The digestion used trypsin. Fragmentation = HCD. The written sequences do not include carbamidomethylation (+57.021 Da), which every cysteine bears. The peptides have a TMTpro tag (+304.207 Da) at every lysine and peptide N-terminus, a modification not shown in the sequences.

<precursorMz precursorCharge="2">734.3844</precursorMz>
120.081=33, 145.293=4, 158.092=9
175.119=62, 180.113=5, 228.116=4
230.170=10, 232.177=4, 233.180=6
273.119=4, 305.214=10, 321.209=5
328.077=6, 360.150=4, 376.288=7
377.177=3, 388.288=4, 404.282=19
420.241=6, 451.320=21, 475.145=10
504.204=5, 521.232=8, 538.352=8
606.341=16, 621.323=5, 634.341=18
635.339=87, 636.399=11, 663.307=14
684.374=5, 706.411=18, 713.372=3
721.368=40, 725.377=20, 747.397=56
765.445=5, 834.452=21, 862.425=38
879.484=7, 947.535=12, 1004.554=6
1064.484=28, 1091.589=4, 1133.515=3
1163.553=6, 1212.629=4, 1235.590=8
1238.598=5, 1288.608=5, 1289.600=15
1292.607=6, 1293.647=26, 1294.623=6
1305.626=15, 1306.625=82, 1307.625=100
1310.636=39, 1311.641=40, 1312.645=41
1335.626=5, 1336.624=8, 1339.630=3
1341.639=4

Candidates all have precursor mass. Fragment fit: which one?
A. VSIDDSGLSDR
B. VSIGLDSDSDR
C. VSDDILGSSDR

Choice C, VSDDILGSSDR. Looking at matched b and y ions, we get 7 for A, 6 for B and 14 for C.

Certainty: almost certain
Annotation:
| m/z | ion |
|---|---|
| 158.092 | y1-NH3 |
| 175.119 | y1 |
| 273.119 | y2-NH3 |
| 305.214 | tag ion |
| 360.150 | y3-NH3 |
| 376.288 | a1 |
| 377.177 | y3 |
| 404.282 | b1 |
| 504.204 | y5-NH3 |
| 521.232 | y5 |
| 606.341 | b3 |
| 721.368 | b4 |
| 725.377 | p-H2O(2+) |
| 747.397 | y7 |
| 834.452 | b5 |
| 862.425 | y8 |
| 947.535 | b6 |
| 1004.554 | b7 |
| 1064.484 | y10 |
| 1091.589 | b8 |
| 1293.647 | b10 |